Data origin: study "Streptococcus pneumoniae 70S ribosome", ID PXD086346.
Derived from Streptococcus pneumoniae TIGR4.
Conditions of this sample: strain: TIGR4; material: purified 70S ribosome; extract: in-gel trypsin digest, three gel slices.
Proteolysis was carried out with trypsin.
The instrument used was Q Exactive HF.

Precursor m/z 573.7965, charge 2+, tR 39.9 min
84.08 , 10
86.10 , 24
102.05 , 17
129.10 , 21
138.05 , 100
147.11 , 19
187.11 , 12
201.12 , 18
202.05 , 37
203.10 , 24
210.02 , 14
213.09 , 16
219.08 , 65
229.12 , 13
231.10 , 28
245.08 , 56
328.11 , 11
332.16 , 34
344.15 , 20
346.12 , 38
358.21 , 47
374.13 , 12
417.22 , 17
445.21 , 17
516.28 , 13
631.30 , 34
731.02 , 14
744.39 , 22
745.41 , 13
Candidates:
* AM(+15.99)IALDGTPNK [99%]
Mods: oxidation on M2
Molecular formula: C48H83N13O17S
Explained intensity: 38%
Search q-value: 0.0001
Protein: Enolase (eno, Q97QS2)
Precursor neutral mass: 1145.578 Da
Order taken from the database: A1-M2, G7-T8, P9-N10
Ions assigned: 147.11 y1+, 358.21 y3+, 744.39 y7+, 219.08 b2+, 332.16 b3+, 516.28 b5+, 631.30 b6+, 129.10 y1-H2O+, 84.08 imm. K-NH3, 86.10 imm. L/I